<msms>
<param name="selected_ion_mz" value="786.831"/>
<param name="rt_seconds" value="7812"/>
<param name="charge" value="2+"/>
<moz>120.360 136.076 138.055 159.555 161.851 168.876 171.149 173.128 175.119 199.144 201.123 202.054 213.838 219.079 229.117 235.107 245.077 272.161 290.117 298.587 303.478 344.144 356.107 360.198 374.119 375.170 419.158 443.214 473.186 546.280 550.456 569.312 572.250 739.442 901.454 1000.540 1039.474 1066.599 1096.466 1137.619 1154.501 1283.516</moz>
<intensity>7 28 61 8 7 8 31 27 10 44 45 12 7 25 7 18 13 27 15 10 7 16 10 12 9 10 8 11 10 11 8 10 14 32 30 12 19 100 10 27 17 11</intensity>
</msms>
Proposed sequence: AM[+15.9949]AEDGYSWWANR - 99%
Modified residues: oxidation on M2; Theoretical neutral mass: 1571.6463 Da; Share of listed intensity explained: 18%; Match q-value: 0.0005; Protein: 4-alpha-glucanotransferase (LOC112273235, A0A2K1IVN2); Location: 383-395; Organism: Physcomitrium patens; Order not shown by the fragments: A1-M2, G6-W9, A11-N12
Interpreted peaks:
imm Y 136.076
y1 175.119
b2 219.079
b3 290.117
y3 360.198
b4 419.158
y4 546.280
y8 1039.474
y9 1154.501

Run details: Sample origin: Physcomitrium patens. Sample conditions: material: protonema; treatment: high light; time: 1 h; mixed genotypes: wild type background (plastid roGFP2 sensor line) and gr1 knockout. The enzyme used for digestion was trypsin. Fragment spectra were generated by HCD and measured on Q Exactive.